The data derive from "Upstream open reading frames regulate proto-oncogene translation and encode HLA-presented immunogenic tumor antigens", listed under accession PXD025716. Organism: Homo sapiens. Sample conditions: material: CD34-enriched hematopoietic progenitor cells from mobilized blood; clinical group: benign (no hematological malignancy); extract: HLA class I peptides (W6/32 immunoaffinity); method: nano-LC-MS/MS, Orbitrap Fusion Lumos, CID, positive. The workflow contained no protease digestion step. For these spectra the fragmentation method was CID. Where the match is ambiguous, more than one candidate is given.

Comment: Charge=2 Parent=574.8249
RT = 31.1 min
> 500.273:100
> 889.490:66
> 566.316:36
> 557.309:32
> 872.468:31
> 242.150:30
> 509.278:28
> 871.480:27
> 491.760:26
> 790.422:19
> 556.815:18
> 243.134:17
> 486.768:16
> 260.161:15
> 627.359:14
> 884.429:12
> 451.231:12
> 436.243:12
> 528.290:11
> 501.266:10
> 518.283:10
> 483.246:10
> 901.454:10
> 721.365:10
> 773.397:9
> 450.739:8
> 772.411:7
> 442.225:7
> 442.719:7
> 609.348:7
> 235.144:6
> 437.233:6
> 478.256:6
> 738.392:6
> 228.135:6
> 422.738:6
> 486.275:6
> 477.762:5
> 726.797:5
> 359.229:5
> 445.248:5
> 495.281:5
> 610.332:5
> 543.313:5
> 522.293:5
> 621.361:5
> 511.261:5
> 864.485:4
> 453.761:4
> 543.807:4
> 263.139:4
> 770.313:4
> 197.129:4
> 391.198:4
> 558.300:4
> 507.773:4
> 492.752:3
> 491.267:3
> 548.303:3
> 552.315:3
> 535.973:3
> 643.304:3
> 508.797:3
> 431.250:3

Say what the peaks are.
260.161 -> y2 +QL, 359.229 -> y3 +V, 522.293 -> y4 +Y, 621.361 -> y5 +V, 864.485 -> y7 +KD, 528.290 -> b4, 627.359 -> b5 +V, 790.422 -> b6 +Y, 889.490 -> b7 +V, 445.248 -> b7++, 509.278 -> b8++ +Q, 242.150 -> y2-H2O, 243.134 -> y2-NH3, 511.261 -> b4-NH3, 609.348 -> b5-H2O, 610.332 -> b5-NH3, 772.411 -> b6-H2O, 773.397 -> b6-NH3, 871.480 -> b7-H2O, 872.468 -> b7-NH3, 436.243 -> b7-H2O++, 500.273 -> b8-H2O++, 566.316 -> precursor-NH3++, 228.135 -> int. VQ, 235.144 -> int. VY-CO, 263.139 -> int. VY, 391.198 -> int. YVQ

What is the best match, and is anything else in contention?
QRKDVYVQL (confident)

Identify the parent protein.
Lamina-associated polypeptide 2, isoform alpha (TMPO, P42166), residues 32 to 40.